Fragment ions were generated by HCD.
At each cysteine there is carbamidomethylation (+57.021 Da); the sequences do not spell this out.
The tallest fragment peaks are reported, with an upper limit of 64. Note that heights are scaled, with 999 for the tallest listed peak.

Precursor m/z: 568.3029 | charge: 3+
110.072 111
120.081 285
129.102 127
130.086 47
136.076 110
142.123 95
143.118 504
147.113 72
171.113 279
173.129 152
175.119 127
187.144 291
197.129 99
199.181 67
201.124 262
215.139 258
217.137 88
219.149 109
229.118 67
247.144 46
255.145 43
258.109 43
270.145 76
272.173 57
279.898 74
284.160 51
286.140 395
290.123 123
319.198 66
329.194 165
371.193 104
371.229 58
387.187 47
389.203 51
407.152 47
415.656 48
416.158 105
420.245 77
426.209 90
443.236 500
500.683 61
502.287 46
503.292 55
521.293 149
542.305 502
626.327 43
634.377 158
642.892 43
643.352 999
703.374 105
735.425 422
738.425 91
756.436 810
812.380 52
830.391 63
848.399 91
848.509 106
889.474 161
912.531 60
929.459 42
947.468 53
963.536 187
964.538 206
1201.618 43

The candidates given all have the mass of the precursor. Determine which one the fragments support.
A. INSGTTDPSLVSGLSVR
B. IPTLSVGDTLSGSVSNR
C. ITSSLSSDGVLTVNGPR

Final answer: C, ITSSLSSDGVLTVNGPR. Matched ions (b and y): 1 for A, 1 for B and 14 for C.

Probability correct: 0.99
Marked peaks: 173.129 = int SL-CO, 175.119 = y1, 187.144 = a2, 197.129 = b2-H2O, 201.124 = int SL, 215.139 = b2, 255.145 = y2-NH3, 272.173 = y2, 284.160 = b3-H2O, 329.194 = y3, 371.193 = b4-H2O, 371.229 = int GVLT, 389.203 = b4, 426.209 = y4-NH3, 443.236 = y4, 502.287 = b5, 542.305 = y5, 626.327 = y6-NH3, 643.352 = y6, 738.425 = y7-H2O, 756.436 = y7, 830.391 = b9-H2O, 848.399 = b9, 912.531 = y9, 929.459 = b10-H2O, 947.468 = b10, 1201.618 = y12